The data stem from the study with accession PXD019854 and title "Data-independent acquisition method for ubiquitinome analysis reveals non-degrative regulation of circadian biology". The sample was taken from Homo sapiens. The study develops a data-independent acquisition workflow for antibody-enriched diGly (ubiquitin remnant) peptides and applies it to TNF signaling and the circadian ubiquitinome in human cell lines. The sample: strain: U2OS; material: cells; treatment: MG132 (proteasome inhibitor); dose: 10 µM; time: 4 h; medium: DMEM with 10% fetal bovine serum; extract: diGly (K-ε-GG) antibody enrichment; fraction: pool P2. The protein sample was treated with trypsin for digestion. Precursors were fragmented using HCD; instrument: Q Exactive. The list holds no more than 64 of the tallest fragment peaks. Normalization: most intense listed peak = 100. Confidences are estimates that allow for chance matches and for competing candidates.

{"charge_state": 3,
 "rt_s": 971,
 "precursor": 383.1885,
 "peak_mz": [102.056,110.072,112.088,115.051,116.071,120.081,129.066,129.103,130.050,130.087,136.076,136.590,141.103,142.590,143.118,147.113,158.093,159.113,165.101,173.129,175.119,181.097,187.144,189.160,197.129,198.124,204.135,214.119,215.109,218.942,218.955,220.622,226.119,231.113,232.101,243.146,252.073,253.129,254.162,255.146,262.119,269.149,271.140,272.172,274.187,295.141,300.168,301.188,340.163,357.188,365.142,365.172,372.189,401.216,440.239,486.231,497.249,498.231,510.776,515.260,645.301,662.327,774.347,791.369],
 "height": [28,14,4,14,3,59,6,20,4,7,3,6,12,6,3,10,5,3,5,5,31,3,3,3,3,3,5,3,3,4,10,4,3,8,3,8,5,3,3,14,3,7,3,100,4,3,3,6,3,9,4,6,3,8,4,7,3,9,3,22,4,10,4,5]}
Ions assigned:
y1 +R	175.12
y2 +P	272.17
y2²⁺	136.59
y3 +E	401.22
y4 +N	515.26
y5 +F	662.33
y6 +E	791.37
b2 +NK[GG]	357.19
b3 +E	486.23
y1-NH3	158.09
y2-H2O	254.16
y2-NH3	255.15
y4-H2O	497.25
y4-NH3	498.23
y5-NH3	645.30
y6-NH3	774.35
b2-NH3	340.16
b5-H2O²⁺	365.17
int FN	262.12
int K[GG]E	372.19
E immonium	102.06
R-NH3 immonium	112.09
F immonium	120.08
Peptide call: NK[GG]EFNEPR [0.99]
Modified residues: a diglycine remnant of ubiquitin on K2; Monoisotopic mass: 1146.5418 Da; Mass error: +1.6 ppm; Matched intensity: 61%; Backbone bonds with an ion: 6 of 7; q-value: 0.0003; Taxon: Homo sapiens; Measured neutral mass: 1146.544 Da; Stretches of unproven order: N1-K2